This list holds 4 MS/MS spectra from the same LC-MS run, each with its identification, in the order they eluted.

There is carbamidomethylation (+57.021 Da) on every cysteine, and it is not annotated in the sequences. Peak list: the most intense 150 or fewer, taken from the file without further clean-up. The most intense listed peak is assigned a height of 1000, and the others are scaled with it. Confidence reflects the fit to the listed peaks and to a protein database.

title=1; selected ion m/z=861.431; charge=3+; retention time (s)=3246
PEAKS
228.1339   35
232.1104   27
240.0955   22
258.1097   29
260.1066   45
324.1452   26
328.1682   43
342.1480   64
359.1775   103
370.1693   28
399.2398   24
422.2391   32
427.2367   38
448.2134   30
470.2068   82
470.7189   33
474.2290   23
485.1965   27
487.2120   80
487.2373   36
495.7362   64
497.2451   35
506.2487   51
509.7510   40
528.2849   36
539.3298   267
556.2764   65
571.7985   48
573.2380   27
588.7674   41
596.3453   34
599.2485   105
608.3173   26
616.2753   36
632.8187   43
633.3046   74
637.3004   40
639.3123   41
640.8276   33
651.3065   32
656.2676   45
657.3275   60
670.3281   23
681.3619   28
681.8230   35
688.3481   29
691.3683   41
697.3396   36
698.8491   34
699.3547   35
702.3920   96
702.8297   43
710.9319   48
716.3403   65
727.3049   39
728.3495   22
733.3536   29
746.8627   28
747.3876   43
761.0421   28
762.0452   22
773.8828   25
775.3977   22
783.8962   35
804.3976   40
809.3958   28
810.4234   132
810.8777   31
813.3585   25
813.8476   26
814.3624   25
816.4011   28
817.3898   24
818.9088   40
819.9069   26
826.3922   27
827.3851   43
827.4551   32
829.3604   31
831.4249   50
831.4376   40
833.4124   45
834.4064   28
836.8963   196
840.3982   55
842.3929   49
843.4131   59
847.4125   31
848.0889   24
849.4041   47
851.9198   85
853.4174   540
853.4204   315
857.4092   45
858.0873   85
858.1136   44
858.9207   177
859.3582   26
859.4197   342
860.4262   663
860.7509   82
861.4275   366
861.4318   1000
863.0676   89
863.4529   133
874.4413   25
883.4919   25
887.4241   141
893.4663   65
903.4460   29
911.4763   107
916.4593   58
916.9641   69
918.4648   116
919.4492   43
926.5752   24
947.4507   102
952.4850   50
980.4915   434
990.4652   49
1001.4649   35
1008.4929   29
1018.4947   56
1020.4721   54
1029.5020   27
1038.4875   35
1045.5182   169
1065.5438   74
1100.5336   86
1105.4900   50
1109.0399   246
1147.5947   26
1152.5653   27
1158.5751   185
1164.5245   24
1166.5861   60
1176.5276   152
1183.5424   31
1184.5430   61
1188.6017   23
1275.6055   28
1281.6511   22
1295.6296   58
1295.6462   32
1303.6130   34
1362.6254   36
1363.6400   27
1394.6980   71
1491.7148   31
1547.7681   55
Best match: WHYPLITPSGQNGLANSLANSADR
Reliability: 90%
Other possibilities: none close
Calculated mass: 2581.2673 Da; Neutral mass: 2581.271 Da; Order taken from the database: W1-H2, P4-L5, P8-G10, G13-L14, S17-L18, A19-N20, S21-R24
Fragment assignments:
  861.4318 prec^3
  810.4234 b6
  911.4763 b7
  947.4507 y9
  487.2120 b3
  633.3046 y6
  1394.6980 b12
  893.4663 b7-H2O
  1018.4947 y10
  1547.7681 b14-NH3
  833.4124 y8
  827.3851 y17-H2O^2
  509.7510 y10^2
  697.3396 b5
  616.2753 y6-NH3
  1001.4649 y10-NH3
  640.8276 b11^2
  448.2134 y4
  816.4011 y8-NH3
  1152.5653 b10
  324.1452 b2
  773.8828 b14-H2O^2
  474.2290 y9^2
  1188.6017 y12

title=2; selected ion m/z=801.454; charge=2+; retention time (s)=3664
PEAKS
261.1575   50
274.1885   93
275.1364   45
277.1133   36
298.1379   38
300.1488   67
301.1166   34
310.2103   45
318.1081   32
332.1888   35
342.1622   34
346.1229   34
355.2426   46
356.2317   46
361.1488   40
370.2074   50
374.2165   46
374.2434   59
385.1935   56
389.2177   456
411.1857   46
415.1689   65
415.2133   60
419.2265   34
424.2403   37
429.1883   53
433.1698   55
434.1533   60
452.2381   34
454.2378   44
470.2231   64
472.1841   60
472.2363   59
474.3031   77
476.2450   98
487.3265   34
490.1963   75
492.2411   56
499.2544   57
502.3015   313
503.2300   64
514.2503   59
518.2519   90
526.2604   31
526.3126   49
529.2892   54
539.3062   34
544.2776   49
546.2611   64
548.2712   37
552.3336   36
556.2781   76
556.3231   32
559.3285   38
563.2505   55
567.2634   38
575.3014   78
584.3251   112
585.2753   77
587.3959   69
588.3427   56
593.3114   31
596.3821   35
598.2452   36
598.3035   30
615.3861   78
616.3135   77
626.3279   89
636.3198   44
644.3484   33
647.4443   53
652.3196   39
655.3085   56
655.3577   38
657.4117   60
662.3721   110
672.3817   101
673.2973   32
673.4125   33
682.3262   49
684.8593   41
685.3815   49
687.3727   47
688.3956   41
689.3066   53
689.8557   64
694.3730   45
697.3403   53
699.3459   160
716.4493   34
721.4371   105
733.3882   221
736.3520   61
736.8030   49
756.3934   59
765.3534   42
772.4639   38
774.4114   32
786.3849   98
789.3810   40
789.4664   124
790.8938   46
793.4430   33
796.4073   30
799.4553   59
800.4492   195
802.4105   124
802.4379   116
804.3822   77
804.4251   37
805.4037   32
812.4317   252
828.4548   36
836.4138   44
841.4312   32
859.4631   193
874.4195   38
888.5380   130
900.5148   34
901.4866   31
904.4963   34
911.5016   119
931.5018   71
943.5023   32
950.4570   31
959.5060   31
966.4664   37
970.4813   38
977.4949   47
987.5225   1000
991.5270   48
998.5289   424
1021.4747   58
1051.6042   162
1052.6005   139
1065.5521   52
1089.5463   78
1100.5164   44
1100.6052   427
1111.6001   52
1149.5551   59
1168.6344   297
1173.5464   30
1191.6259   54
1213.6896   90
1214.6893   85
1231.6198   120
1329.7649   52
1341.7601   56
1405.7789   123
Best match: FLQLLGAGNLVSDVR
Reliability: 99%
Other possibilities: none close
Calculated mass: 1600.8937 Da; Neutral mass: 1600.893 Da; Order taken from the database: F1-L2, G6-A7, G8-N9, L10-V11, V14-R15
Fragment assignments:
  987.5225 y10
  389.2177 b3
  1100.6052 y11
  502.3015 b4
  859.4631 y8
  662.3721 y13-H2O^2
  476.2450 y4
  274.1885 y2
  1213.6896 b12
  1214.6893 b12+i
  615.3861 b5
  474.3031 a4
  1341.7601 y13
  261.1575 b2
  688.3956 y6

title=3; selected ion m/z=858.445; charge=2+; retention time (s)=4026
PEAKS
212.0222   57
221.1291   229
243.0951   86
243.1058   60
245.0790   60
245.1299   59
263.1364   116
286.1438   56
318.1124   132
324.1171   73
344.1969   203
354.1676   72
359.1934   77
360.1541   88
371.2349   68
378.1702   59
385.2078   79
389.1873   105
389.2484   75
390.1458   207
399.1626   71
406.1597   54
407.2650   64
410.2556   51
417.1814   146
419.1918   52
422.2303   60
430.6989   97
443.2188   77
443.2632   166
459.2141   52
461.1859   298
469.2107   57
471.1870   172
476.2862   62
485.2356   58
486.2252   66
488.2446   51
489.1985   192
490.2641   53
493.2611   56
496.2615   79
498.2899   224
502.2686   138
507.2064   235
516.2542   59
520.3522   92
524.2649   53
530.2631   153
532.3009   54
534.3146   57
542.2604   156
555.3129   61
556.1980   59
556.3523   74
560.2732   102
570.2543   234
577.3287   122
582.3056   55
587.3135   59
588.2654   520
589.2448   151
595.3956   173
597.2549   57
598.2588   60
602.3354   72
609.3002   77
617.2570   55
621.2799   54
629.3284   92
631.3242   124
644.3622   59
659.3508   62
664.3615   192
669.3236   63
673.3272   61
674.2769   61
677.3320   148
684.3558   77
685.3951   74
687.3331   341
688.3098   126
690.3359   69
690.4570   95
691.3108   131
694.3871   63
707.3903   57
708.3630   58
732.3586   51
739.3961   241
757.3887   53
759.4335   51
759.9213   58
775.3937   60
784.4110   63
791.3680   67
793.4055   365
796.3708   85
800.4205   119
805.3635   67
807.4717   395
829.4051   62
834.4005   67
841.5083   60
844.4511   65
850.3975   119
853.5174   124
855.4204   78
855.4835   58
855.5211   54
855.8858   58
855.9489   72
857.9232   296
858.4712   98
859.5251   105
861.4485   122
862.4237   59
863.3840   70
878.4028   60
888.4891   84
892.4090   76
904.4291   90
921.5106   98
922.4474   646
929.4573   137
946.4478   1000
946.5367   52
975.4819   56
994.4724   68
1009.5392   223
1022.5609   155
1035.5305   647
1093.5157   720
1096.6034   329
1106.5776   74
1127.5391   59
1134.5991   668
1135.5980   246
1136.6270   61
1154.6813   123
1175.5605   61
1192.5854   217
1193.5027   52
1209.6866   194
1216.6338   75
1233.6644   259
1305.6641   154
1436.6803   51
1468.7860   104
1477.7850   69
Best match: TFEEINEYGILFLK
Reliability: 90%
Other possibilities: none close
Calculated mass: 1714.8818 Da; Neutral mass: 1714.875 Da; Order taken from the database: T1-E3, N6-E7, G9-I10, F12-K14
Fragment assignments:
  1096.6034 y9
  507.2064 b4
  221.1291 a2
  1209.6866 y10
  489.1985 b4-H2O
  853.5174 y7
  690.4570 y6
  520.3522 y4
  360.1541 b3-H2O
  863.3840 b7
  407.2650 y3
  378.1702 b3

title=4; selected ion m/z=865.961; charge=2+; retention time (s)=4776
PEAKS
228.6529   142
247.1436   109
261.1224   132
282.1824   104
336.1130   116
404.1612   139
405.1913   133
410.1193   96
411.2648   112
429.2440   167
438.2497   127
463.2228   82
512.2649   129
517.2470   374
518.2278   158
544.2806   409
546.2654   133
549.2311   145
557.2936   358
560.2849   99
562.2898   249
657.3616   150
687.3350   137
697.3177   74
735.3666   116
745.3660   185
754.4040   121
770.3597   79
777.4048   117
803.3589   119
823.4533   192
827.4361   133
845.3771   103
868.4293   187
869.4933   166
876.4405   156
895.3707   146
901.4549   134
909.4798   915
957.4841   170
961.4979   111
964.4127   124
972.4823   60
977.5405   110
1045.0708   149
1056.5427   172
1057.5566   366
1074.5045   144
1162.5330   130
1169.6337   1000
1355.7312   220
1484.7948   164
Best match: VFESVLFPIFDYVR
Reliability: 90%
Other possibilities: none close
Calculated mass: 1729.9079 Da; Neutral mass: 1729.907 Da; Order taken from the database: V1-F2, P8-R14
Fragment assignments:
  1169.6337 y9
  909.4798 y7
  544.2806 b5-H2O
  562.2898 b5
  1355.7312 y11
  1056.5427 y8
  1484.7948 y12
  657.3616 b6-H2O
  735.3666 internal-PIFDYV
  247.1436 b2
  463.2228 b4

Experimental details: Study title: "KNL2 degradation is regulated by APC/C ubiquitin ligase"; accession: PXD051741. The sample was taken from Arabidopsis thaliana. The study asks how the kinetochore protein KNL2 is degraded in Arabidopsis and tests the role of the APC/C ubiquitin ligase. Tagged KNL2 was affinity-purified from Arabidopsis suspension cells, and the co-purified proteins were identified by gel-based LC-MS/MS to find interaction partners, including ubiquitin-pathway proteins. The protein sample was treated with trypsin for digestion. Instrument used: maXis.